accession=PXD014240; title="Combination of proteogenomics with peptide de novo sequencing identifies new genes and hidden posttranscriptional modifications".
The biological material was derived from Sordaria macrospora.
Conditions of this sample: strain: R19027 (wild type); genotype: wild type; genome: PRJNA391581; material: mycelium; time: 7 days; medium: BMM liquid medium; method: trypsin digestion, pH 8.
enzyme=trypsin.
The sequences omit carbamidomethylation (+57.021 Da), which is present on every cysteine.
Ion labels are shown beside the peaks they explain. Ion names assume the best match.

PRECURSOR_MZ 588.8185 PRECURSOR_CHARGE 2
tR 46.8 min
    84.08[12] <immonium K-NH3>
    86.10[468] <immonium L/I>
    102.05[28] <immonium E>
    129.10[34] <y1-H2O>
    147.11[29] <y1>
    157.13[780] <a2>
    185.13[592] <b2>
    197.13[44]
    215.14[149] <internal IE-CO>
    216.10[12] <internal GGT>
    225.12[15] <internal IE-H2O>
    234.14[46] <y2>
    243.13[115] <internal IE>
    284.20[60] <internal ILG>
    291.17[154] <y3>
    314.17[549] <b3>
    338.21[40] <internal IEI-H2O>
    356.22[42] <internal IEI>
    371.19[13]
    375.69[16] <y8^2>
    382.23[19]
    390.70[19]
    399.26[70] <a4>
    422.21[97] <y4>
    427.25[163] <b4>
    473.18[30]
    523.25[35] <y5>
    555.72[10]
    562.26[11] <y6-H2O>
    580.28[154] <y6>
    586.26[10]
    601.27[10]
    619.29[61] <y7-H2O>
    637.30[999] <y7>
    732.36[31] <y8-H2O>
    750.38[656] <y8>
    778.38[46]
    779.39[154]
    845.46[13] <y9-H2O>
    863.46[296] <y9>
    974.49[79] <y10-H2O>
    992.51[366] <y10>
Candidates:
  AIEILGGTMGSK (0.99)
Chemical formula: C50H89N13O17S; Calculated mass: 1175.6220 Da; Explained intensity: 95%; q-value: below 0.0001; Source protein: fumarate hydratase (SMACR_05224, A0A8S8ZTA8); Taxon: Sordaria macrospora; Neutral mass: 1175.622 Da; Order taken from the database: A1-I2